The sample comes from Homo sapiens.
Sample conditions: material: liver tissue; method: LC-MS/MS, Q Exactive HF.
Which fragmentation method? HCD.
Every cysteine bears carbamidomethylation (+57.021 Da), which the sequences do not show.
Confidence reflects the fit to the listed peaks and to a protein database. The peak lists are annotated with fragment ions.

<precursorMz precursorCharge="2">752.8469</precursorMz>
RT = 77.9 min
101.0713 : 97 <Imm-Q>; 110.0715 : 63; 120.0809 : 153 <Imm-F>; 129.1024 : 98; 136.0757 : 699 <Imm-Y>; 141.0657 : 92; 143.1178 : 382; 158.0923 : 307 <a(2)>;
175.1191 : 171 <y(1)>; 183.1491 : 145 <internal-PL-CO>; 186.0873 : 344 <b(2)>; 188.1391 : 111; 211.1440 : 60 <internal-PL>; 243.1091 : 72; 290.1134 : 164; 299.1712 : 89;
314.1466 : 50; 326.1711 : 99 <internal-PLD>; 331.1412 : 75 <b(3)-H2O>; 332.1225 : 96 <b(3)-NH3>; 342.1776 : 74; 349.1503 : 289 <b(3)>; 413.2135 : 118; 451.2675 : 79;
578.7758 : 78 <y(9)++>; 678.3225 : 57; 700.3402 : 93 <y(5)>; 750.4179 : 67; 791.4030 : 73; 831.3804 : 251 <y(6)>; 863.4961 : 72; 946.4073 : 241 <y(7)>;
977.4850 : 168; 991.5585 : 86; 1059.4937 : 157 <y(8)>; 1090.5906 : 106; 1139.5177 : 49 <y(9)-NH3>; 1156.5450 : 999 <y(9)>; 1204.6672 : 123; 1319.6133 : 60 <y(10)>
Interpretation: NAYPLDMSQYFR 99%
Modifications: none | Precursor mass error: -1.6 ppm | Matched intensity: 68% | Bond coverage: 7 of 11 | Protein match: Carnitine O-palmitoyltransferase 2, mitochondrial (CPT2, P23786) | Organism: Homo sapiens | Residues the ladder does not order: N1-A2, S8-F11